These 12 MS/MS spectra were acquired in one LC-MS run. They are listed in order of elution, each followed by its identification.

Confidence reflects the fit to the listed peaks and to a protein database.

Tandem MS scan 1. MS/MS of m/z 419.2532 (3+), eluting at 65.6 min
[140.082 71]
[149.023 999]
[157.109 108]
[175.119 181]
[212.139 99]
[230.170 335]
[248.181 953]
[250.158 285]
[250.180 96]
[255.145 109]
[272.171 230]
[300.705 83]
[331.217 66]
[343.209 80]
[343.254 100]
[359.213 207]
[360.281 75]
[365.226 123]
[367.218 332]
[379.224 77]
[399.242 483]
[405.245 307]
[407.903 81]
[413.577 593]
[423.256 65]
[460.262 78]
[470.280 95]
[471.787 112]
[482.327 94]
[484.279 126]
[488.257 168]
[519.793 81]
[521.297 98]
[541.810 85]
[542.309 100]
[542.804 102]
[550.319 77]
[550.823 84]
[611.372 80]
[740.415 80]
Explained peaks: 157.109 (y1-H2O), 175.119 (y1), 230.170 (tag ion), 250.158 (y4^2), 250.180 (b2^2), 255.145 (y2-NH3), 272.171 (y2), 343.254 (b1), 379.224 (b4^2), 413.577 (precursor-NH3^3), 482.327 (b2-NH3), 484.279 (b6-NH3^2), 611.372 (b3-NH3), 740.415 (b4-NH3)
Possible peptides: {"(+229.16)-LREEARPR": "99%"}
Modified residues: a TMT 6/10/11-plex tag on the N-terminus
Cleavages seen: 5 of 7
Organism: Homo sapiens
Residues whose order the peaks leave open: A5-R6

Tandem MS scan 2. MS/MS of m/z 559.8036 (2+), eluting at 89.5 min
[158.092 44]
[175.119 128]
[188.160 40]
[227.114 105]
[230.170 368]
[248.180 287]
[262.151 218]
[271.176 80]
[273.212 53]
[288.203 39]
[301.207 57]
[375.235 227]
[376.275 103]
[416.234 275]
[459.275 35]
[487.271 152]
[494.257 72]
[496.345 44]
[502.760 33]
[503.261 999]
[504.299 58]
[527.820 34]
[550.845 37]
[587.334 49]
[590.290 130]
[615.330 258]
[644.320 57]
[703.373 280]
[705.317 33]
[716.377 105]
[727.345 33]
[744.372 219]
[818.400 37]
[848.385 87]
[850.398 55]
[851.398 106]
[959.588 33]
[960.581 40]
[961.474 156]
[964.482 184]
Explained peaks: 230.170 (tag ion), 271.176 (y2-NH3), 273.212 (a1), 288.203 (y2), 301.207 (b1), 375.235 (y3), 416.234 (b2), 459.275 (a3), 487.271 (b3), 494.257 (b7^2), 587.334 (a4), 615.330 (b4), 703.373 (y6), 716.377 (a5), 727.345 (b5-NH3), 744.372 (b5), 818.400 (y7)
Possible peptides: {"(+229.16)-ADAQESRL": "99%"}
Modified residues: a TMT 6/10/11-plex tag on the N-terminus
Cleavages seen: 7 of 7
Organism: Homo sapiens
Residues whose order the peaks leave open: none

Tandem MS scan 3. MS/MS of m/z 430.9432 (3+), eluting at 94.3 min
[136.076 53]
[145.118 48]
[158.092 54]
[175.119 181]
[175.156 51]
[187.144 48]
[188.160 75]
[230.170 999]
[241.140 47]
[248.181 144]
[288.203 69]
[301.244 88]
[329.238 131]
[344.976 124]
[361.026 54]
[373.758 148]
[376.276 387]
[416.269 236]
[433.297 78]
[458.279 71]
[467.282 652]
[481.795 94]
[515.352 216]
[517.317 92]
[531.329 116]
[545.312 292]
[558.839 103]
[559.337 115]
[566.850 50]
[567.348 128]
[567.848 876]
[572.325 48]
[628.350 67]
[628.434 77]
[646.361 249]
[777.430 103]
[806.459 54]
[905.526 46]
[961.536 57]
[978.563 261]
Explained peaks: 230.170 (tag ion), 301.244 (a1), 329.238 (b1), 373.758 (y4^2), 376.276 (y1), 416.269 (b2), 458.279 (b6^2), 481.795 (y6^2), 515.352 (y2-NH3), 517.317 (a3), 545.312 (b3), 628.350 (b4-H2O), 628.434 (y3-NH3), 646.361 (b4)
Possible peptides: {"(+229.16)-VSETIRK(+229.16)": "98%"}
Modified residues: a TMT 6/10/11-plex tag on the N-terminus and a TMT 6/10/11-plex tag on K7
Cleavages seen: 5 of 6
Organism: Homo sapiens
Residues whose order the peaks leave open: I5-R6

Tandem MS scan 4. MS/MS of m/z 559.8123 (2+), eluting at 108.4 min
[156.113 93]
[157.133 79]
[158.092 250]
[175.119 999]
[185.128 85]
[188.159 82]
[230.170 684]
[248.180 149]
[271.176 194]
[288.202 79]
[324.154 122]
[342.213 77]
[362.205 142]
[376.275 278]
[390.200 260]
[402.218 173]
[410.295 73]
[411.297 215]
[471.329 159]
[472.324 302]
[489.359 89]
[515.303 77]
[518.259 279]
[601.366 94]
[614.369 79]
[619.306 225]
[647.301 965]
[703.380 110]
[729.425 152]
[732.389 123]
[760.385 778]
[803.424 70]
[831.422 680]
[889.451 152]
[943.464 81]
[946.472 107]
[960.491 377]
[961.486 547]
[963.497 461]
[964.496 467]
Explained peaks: 157.133 (LA-CO internal), 158.092 (y1-NH3), 175.119 (y1), 185.128 (LA internal), 230.170 (tag ion), 271.176 (y2-NH3), 288.202 (y2), 342.213 (y3-NH3), 362.205 (a1), 390.200 (b1), 472.324 (y4), 518.259 (b2), 601.366 (y5), 619.306 (a3), 647.301 (b3), 729.425 (y6), 732.389 (a4), 760.385 (b4), 803.424 (a5), 831.422 (b5)
Possible peptides: {"(+229.16)-C(+57.02)QELALR": "99%"}
Modified residues: a TMT 6/10/11-plex tag on the N-terminus and carbamidomethylation on C1
Cleavages seen: 6 of 6
Organism: Homo sapiens
Residues whose order the peaks leave open: none

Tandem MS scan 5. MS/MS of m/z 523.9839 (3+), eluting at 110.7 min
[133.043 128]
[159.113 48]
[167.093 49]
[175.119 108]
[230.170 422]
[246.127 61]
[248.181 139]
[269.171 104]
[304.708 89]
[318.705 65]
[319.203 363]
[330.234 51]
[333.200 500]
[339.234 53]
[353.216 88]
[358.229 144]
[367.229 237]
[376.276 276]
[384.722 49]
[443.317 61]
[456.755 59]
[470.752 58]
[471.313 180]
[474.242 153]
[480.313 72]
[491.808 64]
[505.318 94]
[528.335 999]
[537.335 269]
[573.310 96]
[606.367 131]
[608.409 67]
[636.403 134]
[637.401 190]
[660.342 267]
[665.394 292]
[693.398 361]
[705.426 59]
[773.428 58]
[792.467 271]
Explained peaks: 230.170 (tag ion), 330.234 (a2), 333.200 (b5^2), 358.229 (b2), 376.276 (y1), 443.317 (a3), 471.313 (b3), 505.318 (y2), 528.335 (b4), 606.367 (y3), 637.401 (a5), 665.394 (b5), 693.398 (y4), 792.467 (y5)
Possible peptides: {"(+229.16)-GAIGHIVSTEK(+229.16)": "99%"}
Modified residues: a TMT 6/10/11-plex tag on the N-terminus and a TMT 6/10/11-plex tag on K11
Cleavages seen: 9 of 10
Organism: Homo sapiens
Residues whose order the peaks leave open: G1-A2

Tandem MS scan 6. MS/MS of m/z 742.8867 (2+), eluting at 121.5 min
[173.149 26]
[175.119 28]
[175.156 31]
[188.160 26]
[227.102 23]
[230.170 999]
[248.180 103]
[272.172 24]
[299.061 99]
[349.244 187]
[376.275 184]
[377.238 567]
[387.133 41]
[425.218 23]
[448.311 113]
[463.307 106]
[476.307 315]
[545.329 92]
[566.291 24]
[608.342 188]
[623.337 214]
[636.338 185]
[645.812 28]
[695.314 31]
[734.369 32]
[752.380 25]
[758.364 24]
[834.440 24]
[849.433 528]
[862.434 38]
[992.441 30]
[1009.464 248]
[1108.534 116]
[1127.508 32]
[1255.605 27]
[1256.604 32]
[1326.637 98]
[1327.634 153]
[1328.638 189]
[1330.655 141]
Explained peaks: 227.102 (PE internal), 230.170 (tag ion), 349.244 (a1), 376.275 (y1), 377.238 (b1), 387.133 (C(+57.02)PE internal), 425.218 (y5^2), 448.311 (a2), 463.307 (y2), 476.307 (b2), 608.342 (a3), 623.337 (y3), 636.338 (b3), 734.369 (precursor-NH3^2), 752.380 (y4), 834.440 (a5), 849.433 (y5), 862.434 (b5), 992.441 (y6-NH3), 1009.464 (y6), 1108.534 (y7)
Possible peptides: {"(+229.16)-FVC(+57.02)PEC(+57.02)SK(+229.16)": "99%"}
Modified residues: a TMT 6/10/11-plex tag on the N-terminus, carbamidomethylation on C3, carbamidomethylation on C6 and a TMT 6/10/11-plex tag on K8
Cleavages seen: 7 of 7
Organism: Homo sapiens
Residues whose order the peaks leave open: none

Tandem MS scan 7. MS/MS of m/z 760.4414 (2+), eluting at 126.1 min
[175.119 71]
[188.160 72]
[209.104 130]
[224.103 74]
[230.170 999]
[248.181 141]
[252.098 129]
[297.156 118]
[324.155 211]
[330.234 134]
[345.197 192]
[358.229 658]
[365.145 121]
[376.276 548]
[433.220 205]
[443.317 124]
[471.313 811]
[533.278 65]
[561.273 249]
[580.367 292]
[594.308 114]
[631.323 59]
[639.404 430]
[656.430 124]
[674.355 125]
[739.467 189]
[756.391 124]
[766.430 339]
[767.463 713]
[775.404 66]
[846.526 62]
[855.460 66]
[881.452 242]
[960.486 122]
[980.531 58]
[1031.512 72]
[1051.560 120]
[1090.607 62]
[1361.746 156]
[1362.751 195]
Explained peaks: 230.170 (tag ion), 345.197 (b1), 376.276 (y1), 533.278 (a3), 561.273 (b3), 656.430 (y4-H2O), 674.355 (b4), 775.404 (b5), 846.526 (y6), 960.486 (b7), 1031.512 (b8)
Possible peptides: {"(+229.16)-DSEITANALK(+229.16)": "99%"}
Modified residues: a TMT 6/10/11-plex tag on the N-terminus and a TMT 6/10/11-plex tag on K10
Cleavages seen: 7 of 9
Organism: Homo sapiens
Residues whose order the peaks leave open: S2-E3, A6-N7

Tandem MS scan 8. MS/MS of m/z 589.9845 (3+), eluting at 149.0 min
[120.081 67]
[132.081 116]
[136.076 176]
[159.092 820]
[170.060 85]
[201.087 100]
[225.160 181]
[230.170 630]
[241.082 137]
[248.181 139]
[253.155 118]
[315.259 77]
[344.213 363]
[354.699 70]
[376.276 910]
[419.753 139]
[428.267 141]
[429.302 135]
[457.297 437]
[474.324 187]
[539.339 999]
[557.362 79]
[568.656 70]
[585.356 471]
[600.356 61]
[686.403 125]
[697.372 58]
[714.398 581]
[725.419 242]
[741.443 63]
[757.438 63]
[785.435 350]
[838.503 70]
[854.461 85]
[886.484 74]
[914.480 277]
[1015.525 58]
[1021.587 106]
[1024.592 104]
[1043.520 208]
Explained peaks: 136.076 (Y immonium), 159.092 (W immonium), 201.087 (EA internal), 230.170 (tag ion), 344.213 (b1), 354.699 (y3-NH3^2), 376.276 (y1), 429.302 (a2), 457.297 (b2), 539.339 (y2), 557.362 (a3), 585.356 (b3), 686.403 (a4), 697.372 (b4-NH3), 714.398 (b4), 725.419 (y3), 757.438 (a5), 785.435 (b5), 854.461 (y4), 886.484 (a6), 914.480 (b6), 1015.525 (a7), 1043.520 (b7)
Possible peptides: {"(+229.16)-NLQEAEEWYK(+229.16)": "99%"}
Modified residues: a TMT 6/10/11-plex tag on the N-terminus and a TMT 6/10/11-plex tag on K10
Cleavages seen: 9 of 9
Residues whose order the peaks leave open: none

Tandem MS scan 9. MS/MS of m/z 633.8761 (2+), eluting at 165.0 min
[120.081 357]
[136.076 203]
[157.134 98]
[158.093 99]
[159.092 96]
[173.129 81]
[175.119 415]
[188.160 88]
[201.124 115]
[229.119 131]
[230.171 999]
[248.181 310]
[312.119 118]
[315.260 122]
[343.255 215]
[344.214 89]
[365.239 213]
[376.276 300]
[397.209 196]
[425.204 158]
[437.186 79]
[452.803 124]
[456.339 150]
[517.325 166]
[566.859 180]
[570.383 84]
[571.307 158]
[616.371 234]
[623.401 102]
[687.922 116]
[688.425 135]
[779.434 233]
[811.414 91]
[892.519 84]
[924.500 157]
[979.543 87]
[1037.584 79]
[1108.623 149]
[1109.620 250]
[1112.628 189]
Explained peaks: 136.076 (Y immonium), 158.093 (y1-NH3), 175.119 (y1), 230.171 (tag ion), 315.260 (a1), 343.255 (b1), 397.209 (y6-H2O^2), 437.186 (LC(+57.02)Y internal), 456.339 (b2), 616.371 (b3), 779.434 (b4), 811.414 (y6), 892.519 (b5), 924.500 (y7), 979.543 (b6)
Possible peptides: {"(+229.16)-LLC(+57.02)YISLR": "99%"}
Modified residues: a TMT 6/10/11-plex tag on the N-terminus and carbamidomethylation on C3
Cleavages seen: 7 of 7
Organism: Homo sapiens
Residues whose order the peaks leave open: none

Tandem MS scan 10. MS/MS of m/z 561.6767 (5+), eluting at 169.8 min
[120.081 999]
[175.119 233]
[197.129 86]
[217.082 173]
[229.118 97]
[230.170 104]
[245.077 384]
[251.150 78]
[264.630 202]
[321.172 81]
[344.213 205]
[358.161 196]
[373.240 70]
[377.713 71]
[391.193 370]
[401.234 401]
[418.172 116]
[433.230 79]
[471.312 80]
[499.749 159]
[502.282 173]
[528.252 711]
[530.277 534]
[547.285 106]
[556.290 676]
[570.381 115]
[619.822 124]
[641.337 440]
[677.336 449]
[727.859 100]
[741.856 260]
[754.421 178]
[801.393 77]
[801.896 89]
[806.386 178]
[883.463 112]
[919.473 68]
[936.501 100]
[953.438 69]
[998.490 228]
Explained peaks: 120.081 (F immonium), 175.119 (y1), 217.082 (SE internal), 229.118 (ID internal), 230.170 (tag ion), 245.077 (DE internal), 251.150 (LH internal), 264.630 (y4^2), 321.172 (y5^2), 344.213 (b1), 358.161 (IDE internal), 373.240 (a2), 377.713 (y6^2), 391.193 (y3), 401.234 (b2), 433.230 (y7-H2O^2), 499.749 (y8^2), 502.282 (a3), 528.252 (y4), 530.277 (b3), 547.285 (y9-H2O^2), 556.290 (y9^2), 641.337 (y5), 754.421 (y6), 801.393 (y13^2), 801.896 (y13^2 iso1), 806.386 (b5), 883.463 (y7), 919.473 (b6), 998.490 (y8)
Possible peptides: {"(+229.16)-NGEFELM(+15.99)HVDEFIDELLHSER": "90%"}
Modified residues: a TMT 6/10/11-plex tag on the N-terminus and oxidation on M7
Cleavages seen: 14 of 20
Organism: Homo sapiens
Residues whose order the peaks leave open: F4-E5, M7-H8, V9-F12, S19-E20

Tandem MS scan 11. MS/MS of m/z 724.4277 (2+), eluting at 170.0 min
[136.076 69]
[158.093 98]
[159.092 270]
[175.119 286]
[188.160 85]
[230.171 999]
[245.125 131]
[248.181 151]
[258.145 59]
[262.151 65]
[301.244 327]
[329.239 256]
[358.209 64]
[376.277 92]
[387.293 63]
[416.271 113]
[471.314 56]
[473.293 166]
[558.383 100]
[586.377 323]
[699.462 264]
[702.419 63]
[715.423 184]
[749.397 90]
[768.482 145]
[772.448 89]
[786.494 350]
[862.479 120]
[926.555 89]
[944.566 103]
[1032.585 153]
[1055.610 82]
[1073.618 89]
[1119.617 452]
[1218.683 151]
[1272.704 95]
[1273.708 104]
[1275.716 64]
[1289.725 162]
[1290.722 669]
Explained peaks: 158.093 (y1-NH3), 159.092 (W immonium), 175.119 (y1), 230.171 (tag ion), 245.125 (y2-NH3), 258.145 (SGL internal), 262.151 (y2), 301.244 (a1), 329.239 (b1), 358.209 (y3-NH3), 416.271 (b2), 473.293 (b3), 558.383 (a4), 586.377 (b4), 699.462 (b5), 715.423 (precursor-H2O^2), 749.397 (y6), 768.482 (b6-H2O), 786.494 (b6), 862.479 (y7), 1032.585 (y9), 1055.610 (b8-H2O), 1073.618 (b8), 1119.617 (y10)
Possible peptides: {"(+229.16)-VSGLLSWTLSR": "99%"}
Modified residues: a TMT 6/10/11-plex tag on the N-terminus
Cleavages seen: 9 of 10
Organism: Homo sapiens
Residues whose order the peaks leave open: W7-T8

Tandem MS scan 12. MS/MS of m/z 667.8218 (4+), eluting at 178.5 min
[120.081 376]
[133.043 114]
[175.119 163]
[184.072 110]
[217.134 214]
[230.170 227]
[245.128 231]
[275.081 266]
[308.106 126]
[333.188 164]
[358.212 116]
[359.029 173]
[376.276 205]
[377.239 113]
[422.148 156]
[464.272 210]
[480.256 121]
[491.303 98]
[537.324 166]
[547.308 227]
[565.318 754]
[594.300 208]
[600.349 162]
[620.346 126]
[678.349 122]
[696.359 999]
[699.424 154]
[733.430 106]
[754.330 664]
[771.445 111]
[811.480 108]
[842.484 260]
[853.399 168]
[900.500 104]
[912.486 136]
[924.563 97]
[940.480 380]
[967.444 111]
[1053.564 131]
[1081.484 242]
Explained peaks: 120.081 (F immonium), 133.043 (C(cam) immonium), 175.119 (y1), 217.134 (PF-CO internal), 230.170 (tag ion), 245.128 (PF internal), 275.081 (C(+57.02)N internal), 308.106 (FC(+57.02) internal), 333.188 (y3), 358.212 (PFL internal), 377.239 (b1), 422.148 (FC(+57.02)N internal), 464.272 (b2), 480.256 (y4), 537.324 (a3), 547.308 (b3-H2O), 565.318 (b3), 594.300 (y5), 678.349 (b4-H2O), 696.359 (b4), 754.330 (y6), 853.399 (y7), 912.486 (a6), 940.480 (b6), 967.444 (y8), 1053.564 (b7), 1081.484 (y9)
Possible peptides: {"(+229.16)-FSTMPFLFC(+57.02)NINNVC(+57.02)NFASR": "99%"}
Modified residues: a TMT 6/10/11-plex tag on the N-terminus, carbamidomethylation on C9 and carbamidomethylation on C15
Cleavages seen: 14 of 19
Organism: Homo sapiens
Residues whose order the peaks leave open: P5-F6, F8-I11, A18-S19

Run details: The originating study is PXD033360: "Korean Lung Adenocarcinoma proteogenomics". Organism(s): Homo sapiens. Recorded for this sample: material: lung tissue; clinical group: never-smoker lung adenocarcinoma without EGFR or ALK alteration; extract: tryptic peptides, high-pH reversed-phase fraction, global proteome; fraction: 7. The digesting enzyme was trypsin. Tandem mass spectra were obtained on Q Exactive by means of HCD fragmentation.